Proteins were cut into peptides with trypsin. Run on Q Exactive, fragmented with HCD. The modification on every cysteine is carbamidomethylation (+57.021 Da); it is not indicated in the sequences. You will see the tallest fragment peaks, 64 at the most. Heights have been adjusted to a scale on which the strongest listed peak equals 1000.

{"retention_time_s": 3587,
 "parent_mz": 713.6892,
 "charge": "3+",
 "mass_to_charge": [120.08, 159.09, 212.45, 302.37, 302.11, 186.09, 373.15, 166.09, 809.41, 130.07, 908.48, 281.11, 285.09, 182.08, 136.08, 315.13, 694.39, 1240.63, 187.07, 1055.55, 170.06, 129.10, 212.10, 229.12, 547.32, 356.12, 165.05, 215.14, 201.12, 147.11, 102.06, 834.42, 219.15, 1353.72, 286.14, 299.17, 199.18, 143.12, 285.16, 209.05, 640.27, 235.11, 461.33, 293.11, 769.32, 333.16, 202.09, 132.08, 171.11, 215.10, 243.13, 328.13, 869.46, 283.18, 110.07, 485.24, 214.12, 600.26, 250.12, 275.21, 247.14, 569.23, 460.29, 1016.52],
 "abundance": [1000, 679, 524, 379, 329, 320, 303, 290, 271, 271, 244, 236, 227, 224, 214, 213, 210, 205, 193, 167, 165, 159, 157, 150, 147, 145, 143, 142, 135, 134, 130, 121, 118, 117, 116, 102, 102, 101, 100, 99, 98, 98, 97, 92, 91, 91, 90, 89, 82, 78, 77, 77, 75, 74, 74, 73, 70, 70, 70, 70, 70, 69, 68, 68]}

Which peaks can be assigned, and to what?
147.11 y1 +K
275.21 y2 +K
460.29 y4 +AN
547.32 y5 +S
694.39 y6 +F
809.41 y7 +D
908.48 y8 +V
1055.55 y9 +F
1240.63 y11 +GQ
1353.72 y12 +L
834.42 y15++ +NAE
302.11 b2 +WD
373.15 b3 +A
129.10 y1-H2O
569.23 b5-NH3
640.27 b6-NH3
769.32 b7-NH3
285.16 internal AVN
286.14 internal DAV
299.17 internal LGQ
315.13 internal NAE
333.16 internal GQF
102.06 imm E
120.08 imm F
159.09 imm W

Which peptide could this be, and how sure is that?
WDAVNAELGQFVDFSANKK (confidence 0.99)

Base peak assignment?
The identity of the m/z 120.08 peak is imm F: the immonium ion of phenylalanine.

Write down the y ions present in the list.
y1, y2, y4, y5, y6, y7, y8, y9, y11, y12 and y15.